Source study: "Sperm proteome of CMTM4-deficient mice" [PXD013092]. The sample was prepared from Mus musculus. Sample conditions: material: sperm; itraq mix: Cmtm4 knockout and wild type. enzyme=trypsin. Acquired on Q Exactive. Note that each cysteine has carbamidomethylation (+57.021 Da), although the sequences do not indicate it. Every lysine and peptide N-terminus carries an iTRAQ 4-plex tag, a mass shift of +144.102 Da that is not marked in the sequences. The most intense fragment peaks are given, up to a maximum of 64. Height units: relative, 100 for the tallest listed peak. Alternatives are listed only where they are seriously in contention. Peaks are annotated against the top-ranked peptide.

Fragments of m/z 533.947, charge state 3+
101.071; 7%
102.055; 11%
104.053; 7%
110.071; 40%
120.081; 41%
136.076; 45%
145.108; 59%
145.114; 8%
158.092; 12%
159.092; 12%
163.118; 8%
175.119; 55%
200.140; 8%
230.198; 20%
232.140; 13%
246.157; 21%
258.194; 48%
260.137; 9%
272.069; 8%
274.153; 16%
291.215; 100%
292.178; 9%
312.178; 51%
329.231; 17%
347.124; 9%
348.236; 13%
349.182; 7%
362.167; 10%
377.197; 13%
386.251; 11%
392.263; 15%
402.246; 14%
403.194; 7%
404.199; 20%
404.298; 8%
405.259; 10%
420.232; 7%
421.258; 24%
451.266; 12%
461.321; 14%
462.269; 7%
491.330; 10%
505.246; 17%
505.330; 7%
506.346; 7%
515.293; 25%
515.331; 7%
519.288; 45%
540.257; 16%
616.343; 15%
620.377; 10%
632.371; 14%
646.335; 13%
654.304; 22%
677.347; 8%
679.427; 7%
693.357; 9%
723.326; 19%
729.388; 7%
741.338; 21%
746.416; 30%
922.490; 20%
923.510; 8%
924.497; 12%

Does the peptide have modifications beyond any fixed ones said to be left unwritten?
Negative.

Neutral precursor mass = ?
Computed: 1598.819 Da. Method: (m/z − 1.00728) × 3.

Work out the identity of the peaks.
y1 +R = 175.119, y3 +SS = 349.182, y4 +L = 462.269, y5 +G = 519.288, y6 +L = 632.371, y7 +N = 746.416, b1 +T = 246.157, b2 +M = 377.197, b3 +Y = 540.257, b4 +N = 654.304, b5 +S = 741.338, y1-NH3 = 158.092, y7-NH3 = 729.388, b5-H2O = 723.326, immonium M = 104.053, immonium Y = 136.076, intact tag = 145.108

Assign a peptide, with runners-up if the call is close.
TMYNSLNLGLSSR (99%)

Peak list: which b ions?
b1, b2, b3, b4 and b5.

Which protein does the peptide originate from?
Maestro heat-like repeat family member 4 (Mroh4, G3X8W1), residues 706 to 718.

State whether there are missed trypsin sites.
There are none.

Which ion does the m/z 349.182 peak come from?
Assignment for m/z 349.182: y3, i.e. the last 3 residues (SSR), charge 1+.